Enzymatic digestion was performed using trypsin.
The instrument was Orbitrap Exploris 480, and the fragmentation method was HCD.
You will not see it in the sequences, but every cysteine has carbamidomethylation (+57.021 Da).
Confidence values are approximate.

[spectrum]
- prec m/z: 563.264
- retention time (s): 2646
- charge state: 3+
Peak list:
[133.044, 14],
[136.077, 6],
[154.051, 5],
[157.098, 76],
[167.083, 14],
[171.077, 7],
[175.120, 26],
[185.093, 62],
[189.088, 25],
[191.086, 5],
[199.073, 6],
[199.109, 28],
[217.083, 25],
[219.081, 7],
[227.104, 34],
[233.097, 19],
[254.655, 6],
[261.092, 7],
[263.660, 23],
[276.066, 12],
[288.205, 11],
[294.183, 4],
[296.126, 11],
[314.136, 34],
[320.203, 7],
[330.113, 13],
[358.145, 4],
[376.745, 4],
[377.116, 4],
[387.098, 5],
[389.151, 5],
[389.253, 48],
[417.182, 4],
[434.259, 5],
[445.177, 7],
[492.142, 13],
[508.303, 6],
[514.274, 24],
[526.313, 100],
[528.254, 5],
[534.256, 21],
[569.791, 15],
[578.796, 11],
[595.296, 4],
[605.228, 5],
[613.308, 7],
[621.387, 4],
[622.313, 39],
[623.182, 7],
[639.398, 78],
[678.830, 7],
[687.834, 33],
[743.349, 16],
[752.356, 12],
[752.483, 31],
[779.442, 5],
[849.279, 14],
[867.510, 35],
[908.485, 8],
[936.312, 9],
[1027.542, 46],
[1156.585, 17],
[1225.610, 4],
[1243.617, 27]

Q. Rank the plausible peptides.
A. SPEMSECDILHTLR [99%]

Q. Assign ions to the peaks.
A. y4 (526.313), y5 (639.398), a2 (157.098), b2 (185.093), y3 (389.253), y8 (1027.542), y10(2+) (622.313), y7 (867.510), internal PE (227.104), b3 (314.136), y11(2+) (687.834), y6 (752.483), internal PE-CO (199.109), y10 (1243.617), y1 (175.120), internal SE (217.083), internal SE-CO (189.088), y8(2+) (514.274), y4(2+) (263.660), y13(3+) (534.256), internal EM-CO (233.097), y9 (1156.585), y12-H2O(2+) (743.349), y9-H2O(2+) (569.791), b2-H2O (167.083), immonium C(cam) (133.044), internal SECD (492.142), internal CD (276.066), y12(2+) (752.356), y9(2+) (578.796), b3-H2O (296.126), y2 (288.205), b8 (936.312), y10-H2O(2+) (613.308), y11-H2O(2+) (678.830), internal MS (219.081), y5(2+) (320.203), internal EM (261.092), b4 (445.177), internal SE-H2O (199.073), y4-H2O (508.303), y4-H2O(2+) (254.655), internal CDI (389.151), y7(2+) (434.259), internal MS-CO (191.086), a4 (417.182), internal PEM (358.145), y6(2+) (376.745), internal SEC (377.116), y10-H2O (1225.610), y5-H2O (621.387)